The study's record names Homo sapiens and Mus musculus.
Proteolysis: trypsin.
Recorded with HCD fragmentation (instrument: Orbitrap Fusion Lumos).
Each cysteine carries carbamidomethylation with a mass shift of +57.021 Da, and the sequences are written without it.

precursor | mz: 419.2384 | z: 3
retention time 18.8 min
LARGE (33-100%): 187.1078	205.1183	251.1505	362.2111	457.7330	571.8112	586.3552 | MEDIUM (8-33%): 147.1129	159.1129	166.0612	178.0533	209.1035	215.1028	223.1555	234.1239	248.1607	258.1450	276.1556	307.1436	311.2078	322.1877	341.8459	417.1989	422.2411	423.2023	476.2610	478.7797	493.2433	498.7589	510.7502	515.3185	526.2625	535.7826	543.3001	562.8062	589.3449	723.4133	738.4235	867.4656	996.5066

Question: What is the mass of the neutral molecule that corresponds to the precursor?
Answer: 1254.693 Da, where the mass equals 3 times (m/z − 1.00728).

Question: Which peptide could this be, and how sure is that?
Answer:
1) LGEGRLPKEEK, 0.99

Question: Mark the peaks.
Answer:
m/z 147.1129: y1
m/z 276.1556: y2
m/z 478.7797: y8²⁺
m/z 543.3001: y9²⁺
m/z 571.8112: y10²⁺
m/z 723.4133: b7
m/z 362.2111: b7²⁺
m/z 258.1450: y2-H2O
m/z 562.8062: y10-H2O²⁺